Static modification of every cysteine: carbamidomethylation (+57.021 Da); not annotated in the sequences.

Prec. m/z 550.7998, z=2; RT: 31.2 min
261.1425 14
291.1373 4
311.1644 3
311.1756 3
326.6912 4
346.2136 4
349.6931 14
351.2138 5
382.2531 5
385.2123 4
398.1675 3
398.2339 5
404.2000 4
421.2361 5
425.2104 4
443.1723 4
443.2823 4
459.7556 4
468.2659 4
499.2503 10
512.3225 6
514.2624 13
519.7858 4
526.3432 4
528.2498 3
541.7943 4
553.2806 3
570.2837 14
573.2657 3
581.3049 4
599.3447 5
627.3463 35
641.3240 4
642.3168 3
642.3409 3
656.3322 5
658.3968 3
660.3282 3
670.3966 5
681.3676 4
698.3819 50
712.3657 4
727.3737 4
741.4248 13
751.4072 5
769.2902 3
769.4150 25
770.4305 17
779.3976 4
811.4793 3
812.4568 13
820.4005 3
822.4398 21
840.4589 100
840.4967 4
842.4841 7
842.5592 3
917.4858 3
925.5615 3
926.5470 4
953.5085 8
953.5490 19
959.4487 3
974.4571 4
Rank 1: KAAADGLAAALE
Estimated confidence: almost certain
Lower-ranked matches: none
Mods: none
Formula: C47H81N13O17
Precursor mass error: -2.1 ppm
Matched intensity: 61%
Bond coverage: 6 of 11
Protein: Oligoendopeptidase F (CCNA_03422, A0A0H3CEW3)
Residues: 213-224
Species: Caulobacter vibrioides
Specificity: one end was not made by the enzyme
Stretches of unproven order: K1-G6
Matched peaks: y(2) 261.1425 | b(8)^2 349.6931 | b(9)^2 385.2123 | b(11)-18^2 468.2659 | b(6) 514.2624 | p-18^2 541.7943 | b(7) 627.3463 | b(8)-17 681.3676 | b(8) 698.3819 | a(9) 741.4248 | b(9)-18 751.4072 | b(9) 769.4150 | a(10) 812.4568 | b(10)-18 822.4398 | b(10) 840.4589 | b(11) 953.5490

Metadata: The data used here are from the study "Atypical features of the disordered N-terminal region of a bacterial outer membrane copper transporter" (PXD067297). Sampled organism(s): Caulobacter vibrioides NA1000. Recorded for this sample: strain: NA1000; medium: PYE. The protease here was trypsin. Acquisition instrument: timsTOF Pro.